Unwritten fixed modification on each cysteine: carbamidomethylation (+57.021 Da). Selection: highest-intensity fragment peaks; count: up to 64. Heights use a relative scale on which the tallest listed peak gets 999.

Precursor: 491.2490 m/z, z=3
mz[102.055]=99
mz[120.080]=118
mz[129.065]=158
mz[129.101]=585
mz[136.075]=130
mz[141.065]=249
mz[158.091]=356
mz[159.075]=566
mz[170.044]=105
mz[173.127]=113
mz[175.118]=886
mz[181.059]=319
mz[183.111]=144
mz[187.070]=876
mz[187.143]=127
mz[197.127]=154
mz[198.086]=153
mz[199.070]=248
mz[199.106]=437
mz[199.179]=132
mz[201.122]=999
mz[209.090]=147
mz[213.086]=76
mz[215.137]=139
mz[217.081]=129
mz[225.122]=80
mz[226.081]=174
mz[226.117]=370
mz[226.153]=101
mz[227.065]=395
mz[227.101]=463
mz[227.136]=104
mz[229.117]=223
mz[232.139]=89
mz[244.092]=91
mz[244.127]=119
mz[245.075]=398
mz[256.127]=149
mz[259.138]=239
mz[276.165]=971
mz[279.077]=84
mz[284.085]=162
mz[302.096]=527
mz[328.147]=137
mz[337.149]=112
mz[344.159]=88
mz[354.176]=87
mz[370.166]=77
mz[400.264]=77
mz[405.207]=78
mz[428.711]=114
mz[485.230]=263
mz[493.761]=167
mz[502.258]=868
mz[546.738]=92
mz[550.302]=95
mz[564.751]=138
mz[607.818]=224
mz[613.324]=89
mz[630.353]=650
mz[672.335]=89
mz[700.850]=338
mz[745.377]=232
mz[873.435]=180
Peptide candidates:
  AGEDLLQDKPETR	99%
PTMs: none
Intensity explained: 42%
Bonds covered: 12 of 12
Source protein: Spectrin beta chain (MGAL_10B079156, A0A8B6DFL6)
Protein positions: 1335-1347
Protein's organism: Mytilus galloprovincialis
Precursor neutral mass: 1470.725 Da
Fragment annotation:
y1: 175.118
y2: 276.165
y3: 405.207
y4: 502.258
y5: 630.353
y6: 745.377
y7: 873.435
y8 2+: 493.761
y9 2+: 550.302
y10 2+: 607.818
y11 2+: 672.335
y12 2+: 700.850
b2: 129.065
y1-NH3: 158.091
y2-NH3: 259.138
y4-NH3: 485.230
y5-NH3: 613.324
y7-NH3 2+: 428.711
internal GED-H2O: 284.085
internal GED: 302.096
internal PET: 328.147
imm E: 102.055

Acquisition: The specimen is from Mytilus galloprovincialis. Digestive gland homogenised in RIPA buffer; 100 µg protein digested by FASP with trypsin, STAGE-tip cleanup; nano RSLC separation, positive ESI on Orbitrap Velos Pro, data-dependent top-10 CID, label-free. The protease used was trypsin. Data acquired on LTQ Orbitrap Velos.